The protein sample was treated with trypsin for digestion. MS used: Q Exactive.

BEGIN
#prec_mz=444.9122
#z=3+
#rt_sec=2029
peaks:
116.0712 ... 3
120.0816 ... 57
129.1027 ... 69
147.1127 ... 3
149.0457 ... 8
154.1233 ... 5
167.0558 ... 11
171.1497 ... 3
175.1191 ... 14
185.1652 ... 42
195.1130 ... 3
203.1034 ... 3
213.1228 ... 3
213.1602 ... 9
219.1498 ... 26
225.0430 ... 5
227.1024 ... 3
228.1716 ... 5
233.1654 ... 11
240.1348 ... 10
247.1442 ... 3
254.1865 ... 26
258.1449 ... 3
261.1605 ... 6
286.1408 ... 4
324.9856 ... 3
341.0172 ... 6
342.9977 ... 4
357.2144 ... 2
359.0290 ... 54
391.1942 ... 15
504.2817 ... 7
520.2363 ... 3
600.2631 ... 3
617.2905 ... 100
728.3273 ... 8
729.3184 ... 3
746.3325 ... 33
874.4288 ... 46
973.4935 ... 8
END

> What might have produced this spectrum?
VLFVKEPESER [confident, 99%]

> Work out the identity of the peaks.
y1 at 175.1191, y3 at 391.1942, y4 at 520.2363, y5 at 617.2905, y6 at 746.3325, y7 at 874.4288, y8 at 973.4935, b2 at 213.1602, y5-NH3 at 600.2631, y6-H2O at 728.3273, a2 at 185.1652, internal-FV-CO at 219.1498, internal-EP at 227.1024, internal-VK at 228.1716, internal-LF-CO at 233.1654, internal-KE-H2O at 240.1348, internal-FV at 247.1442, internal-KE at 258.1449, internal-LF at 261.1605, internal-VKE at 357.2144, internal-FVKE at 504.2817, imm F at 120.0816

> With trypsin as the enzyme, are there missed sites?
1, C-terminal to K5.